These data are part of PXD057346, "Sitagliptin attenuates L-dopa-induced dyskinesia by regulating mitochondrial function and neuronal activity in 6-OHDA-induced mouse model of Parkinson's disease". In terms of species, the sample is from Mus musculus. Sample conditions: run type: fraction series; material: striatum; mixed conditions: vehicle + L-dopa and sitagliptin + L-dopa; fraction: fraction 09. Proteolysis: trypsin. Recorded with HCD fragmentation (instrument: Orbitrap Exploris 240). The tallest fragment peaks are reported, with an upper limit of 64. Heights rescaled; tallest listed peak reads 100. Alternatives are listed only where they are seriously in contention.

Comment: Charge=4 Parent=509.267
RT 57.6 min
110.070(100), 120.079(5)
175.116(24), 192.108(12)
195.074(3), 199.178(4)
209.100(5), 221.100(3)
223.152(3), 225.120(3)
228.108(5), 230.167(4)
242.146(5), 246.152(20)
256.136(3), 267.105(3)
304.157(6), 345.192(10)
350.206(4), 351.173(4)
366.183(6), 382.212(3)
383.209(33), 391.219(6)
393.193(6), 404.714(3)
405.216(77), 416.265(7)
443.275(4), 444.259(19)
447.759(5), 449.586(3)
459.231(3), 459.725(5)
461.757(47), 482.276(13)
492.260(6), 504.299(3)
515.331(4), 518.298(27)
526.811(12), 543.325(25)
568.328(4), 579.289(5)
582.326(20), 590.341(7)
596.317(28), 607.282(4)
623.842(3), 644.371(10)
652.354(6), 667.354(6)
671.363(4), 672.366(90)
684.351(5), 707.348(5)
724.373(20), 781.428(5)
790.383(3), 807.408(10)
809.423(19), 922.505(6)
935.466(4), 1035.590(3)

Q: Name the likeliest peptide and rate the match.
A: (tmt)-DVVEHLLQM(ox)GANVHAR, probability 99%

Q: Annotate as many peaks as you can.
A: 110.070 (imm. H) | 175.116 (y1) | 192.108 (y3(2+)) | 209.100 (HA internal) | 230.167 (cleaved tag) | 242.146 (LQ internal) | 246.152 (y2) | 267.105 (EH internal) | 345.192 (b1) | 351.173 (NVH internal) | 366.183 (y3-NH3) | 383.209 (y3) | 405.216 (b5(2+)) | 416.265 (a2) | 444.259 (b2) | 461.757 (b6(2+)) | 482.276 (y4) | 515.331 (a3) | 518.298 (b7(2+)) | 543.325 (b3) | 579.289 (y5-NH3) | 582.326 (b8(2+)) | 596.317 (y5) | 644.371 (a4) | 667.354 (y6) | 672.366 (b4) | 684.351 (b10(2+)) | 707.348 (y7-NH3) | 724.373 (y7) | 781.428 (a5) | 807.408 (y8-CH4SO) | 809.423 (b5) | 922.505 (b6) | 935.466 (y9-CH4SO) | 1035.590 (b7)